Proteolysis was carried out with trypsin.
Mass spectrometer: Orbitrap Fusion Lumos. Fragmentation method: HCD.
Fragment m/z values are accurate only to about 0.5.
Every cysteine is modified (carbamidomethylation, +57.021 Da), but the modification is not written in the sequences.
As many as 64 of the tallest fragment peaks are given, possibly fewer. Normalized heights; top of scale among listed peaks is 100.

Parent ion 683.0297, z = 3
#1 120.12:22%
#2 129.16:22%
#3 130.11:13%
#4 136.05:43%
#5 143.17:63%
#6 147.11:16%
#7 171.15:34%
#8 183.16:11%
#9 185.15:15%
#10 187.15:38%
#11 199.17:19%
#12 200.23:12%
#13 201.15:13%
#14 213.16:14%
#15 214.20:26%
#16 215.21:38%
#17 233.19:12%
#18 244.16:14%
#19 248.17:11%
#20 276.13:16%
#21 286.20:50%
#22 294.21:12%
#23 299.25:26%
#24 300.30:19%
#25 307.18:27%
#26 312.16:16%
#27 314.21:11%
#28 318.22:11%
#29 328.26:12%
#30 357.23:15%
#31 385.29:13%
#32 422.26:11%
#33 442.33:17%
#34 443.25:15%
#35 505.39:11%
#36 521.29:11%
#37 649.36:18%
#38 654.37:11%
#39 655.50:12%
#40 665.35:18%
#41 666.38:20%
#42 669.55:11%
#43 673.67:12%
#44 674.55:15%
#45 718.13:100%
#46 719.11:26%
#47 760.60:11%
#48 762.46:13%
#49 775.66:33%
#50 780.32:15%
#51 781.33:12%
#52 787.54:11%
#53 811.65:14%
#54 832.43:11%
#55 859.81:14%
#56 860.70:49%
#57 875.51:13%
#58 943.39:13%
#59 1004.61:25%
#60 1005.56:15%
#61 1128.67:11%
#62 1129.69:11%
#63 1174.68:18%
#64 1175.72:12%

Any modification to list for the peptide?
No, none.

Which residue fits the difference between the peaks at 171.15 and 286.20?
The gap comes to 115.05. The residue that fits is aspartate (D), residue mass 115.03.

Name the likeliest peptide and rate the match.
AVDVLDPYGIELLKVDCK
Estimated confidence: high

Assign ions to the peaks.
147.11 = y1, 307.18 = y2, 422.26 = y3, 521.29 = y4, 649.36 = y5, 762.46 = y6, 875.51 = y7, 1004.61 = y8, 1174.68 = y10, 669.55 = y11²⁺, 718.13 = y12²⁺, 775.66 = y13²⁺, 832.43 = y14²⁺, 171.15 = b2, 286.20 = b3, 385.29 = b4, 129.16 = y1-H2O, 143.17 = a2, 357.23 = a4, 136.05 = imm Y, 1005.56 = y8 M+1, 1175.72 = y10 M+1

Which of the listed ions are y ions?
y1, y2, y3, y4, y5, y6, y7, y8, y10, y11, y12, y13 and y14.